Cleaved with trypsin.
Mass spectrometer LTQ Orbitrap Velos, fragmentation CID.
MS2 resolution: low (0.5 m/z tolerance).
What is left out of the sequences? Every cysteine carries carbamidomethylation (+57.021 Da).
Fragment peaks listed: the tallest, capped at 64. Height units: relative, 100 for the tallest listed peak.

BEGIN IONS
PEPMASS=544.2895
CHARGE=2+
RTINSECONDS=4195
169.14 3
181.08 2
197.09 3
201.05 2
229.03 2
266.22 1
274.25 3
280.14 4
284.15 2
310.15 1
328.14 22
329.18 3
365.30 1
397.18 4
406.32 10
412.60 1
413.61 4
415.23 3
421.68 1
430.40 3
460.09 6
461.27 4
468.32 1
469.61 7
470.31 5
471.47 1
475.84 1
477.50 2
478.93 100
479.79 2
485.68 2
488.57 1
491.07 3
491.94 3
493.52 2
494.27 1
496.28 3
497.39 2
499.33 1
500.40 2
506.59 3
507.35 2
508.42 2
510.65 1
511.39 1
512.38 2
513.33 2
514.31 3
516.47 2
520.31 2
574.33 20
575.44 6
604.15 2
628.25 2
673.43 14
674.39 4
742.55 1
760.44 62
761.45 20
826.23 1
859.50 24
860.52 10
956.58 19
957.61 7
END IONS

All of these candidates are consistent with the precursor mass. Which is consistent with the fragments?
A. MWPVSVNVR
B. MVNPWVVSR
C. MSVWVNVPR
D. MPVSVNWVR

Choose D, MPVSVNWVR. Matches among the b and y ions: 7 for A, 5 for B, 3 for C and 14 for D.

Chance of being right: 99%
Ion assignments: 478.93 y8++; 760.44 y6; 859.50 y7; 328.14 b3; 574.33 y4; 761.45 y6 isotope; 956.58 y8; 673.43 y5; 860.52 y7 isotope; 957.61 y8 isotope; 575.44 y4 isotope; 674.39 y5 isotope; 397.18 b4-H2O; 430.40 y7++; 514.31 b5; 415.23 b4; 274.25 y2; 496.28 b5-H2O; 229.03 b2; 201.05 a2